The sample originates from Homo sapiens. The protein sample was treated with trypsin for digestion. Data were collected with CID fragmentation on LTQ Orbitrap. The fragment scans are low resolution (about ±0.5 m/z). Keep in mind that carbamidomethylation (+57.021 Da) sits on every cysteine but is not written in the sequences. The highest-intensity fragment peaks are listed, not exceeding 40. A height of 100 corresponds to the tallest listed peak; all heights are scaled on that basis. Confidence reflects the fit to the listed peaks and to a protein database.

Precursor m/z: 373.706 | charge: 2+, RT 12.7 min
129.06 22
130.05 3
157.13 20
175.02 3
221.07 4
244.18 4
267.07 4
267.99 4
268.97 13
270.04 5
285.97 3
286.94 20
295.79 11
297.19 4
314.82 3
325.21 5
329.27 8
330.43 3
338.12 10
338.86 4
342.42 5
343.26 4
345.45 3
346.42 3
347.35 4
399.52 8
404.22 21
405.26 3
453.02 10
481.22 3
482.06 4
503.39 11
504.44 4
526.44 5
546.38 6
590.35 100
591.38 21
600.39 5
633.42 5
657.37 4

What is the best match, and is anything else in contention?
GVSVKEQ (confidence 99%)

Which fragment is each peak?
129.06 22 y1-18 or a2
130.05 3 ?
157.13 20 b2
175.02 3 ?
221.07 4 ?
244.18 4 b3
267.07 4 ?
267.99 4 ?
268.97 13 ?
270.04 5 ?
285.97 3 ?
286.94 20 y5-18^2+
295.79 11 y5^2+
297.19 4 ?
314.82 3 ?
325.21 5 b4-18
329.27 8 ?
330.43 3 ?
338.12 10 ?
338.86 4 ?
342.42 5 ?
343.26 4 b4
345.45 3 ?
346.42 3 ?
347.35 4 ?
399.52 8 ?
404.22 21 y3
405.26 3 y3 M+1
453.02 10 ?
481.22 3 ?
482.06 4 ?
503.39 11 y4
504.44 4 y4 M+1
526.44 5 ?
546.38 6 ?
590.35 100 y5
591.38 21 y5 M+1
600.39 5 b6
633.42 5 ?
657.37 4 ?